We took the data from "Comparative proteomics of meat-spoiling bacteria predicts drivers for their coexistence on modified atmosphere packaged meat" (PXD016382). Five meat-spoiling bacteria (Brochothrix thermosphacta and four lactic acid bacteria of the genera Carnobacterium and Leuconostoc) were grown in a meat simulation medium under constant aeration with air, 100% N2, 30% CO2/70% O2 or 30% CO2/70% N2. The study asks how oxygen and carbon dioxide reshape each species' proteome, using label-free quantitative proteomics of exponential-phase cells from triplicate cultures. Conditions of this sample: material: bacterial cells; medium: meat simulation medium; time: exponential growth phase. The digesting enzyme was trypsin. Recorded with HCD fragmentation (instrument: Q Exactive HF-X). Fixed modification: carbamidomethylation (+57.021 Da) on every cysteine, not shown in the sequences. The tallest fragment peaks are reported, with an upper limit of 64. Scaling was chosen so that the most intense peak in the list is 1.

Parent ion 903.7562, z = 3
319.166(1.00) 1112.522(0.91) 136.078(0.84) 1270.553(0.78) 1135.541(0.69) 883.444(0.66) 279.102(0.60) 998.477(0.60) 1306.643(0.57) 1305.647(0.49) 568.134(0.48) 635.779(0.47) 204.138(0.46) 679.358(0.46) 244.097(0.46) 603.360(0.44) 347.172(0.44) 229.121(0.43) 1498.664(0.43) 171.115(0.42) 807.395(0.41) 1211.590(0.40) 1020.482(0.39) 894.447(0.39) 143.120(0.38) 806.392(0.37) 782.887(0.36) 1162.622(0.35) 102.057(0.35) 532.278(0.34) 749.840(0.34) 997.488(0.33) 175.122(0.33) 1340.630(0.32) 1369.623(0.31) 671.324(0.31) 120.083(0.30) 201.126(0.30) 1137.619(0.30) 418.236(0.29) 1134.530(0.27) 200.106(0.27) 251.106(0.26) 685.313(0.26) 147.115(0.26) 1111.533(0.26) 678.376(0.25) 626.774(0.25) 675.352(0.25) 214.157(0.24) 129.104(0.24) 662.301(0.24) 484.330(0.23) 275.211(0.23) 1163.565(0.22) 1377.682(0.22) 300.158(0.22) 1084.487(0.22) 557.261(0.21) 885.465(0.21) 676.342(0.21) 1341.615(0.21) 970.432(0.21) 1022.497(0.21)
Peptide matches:
1. YDTTQGRFDGEVEVNDGFFNVN[+0.9840]GK (99%)
Formula: C118H169N31O43
Monoisotopic mass: 2708.1991 Da
Error: +17.6 ppm
Cleavages seen: 15 of 23
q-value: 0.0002
Measured neutral mass: 2708.247 Da
Peak labels:
- y1, 147.12
- y2, 204.14
- y3, 319.17
- y4, 418.24
- y5, 532.28
- y6, 679.36
- y8, 883.44
- y9, 998.48
- y10, 1112.52
- y11, 1211.59
- y12, 1340.63
- y18(2+), 1022.50
- b2, 279.10
- b9, 1084.49
- b11, 1270.55
- b11(2+), 635.78
- b12, 1369.62
- b12(2+), 685.31
- b13, 1498.66
- b13(2+), 749.84
- y1-H2O, 129.10
- y12-NH3(2+), 662.30
- b11-H2O(2+), 626.77
- a2, 251.11
- int(EV-CO), 201.13
- int(EV), 229.12
- imm(E), 102.06
- imm(F), 120.08
- imm(Y), 136.08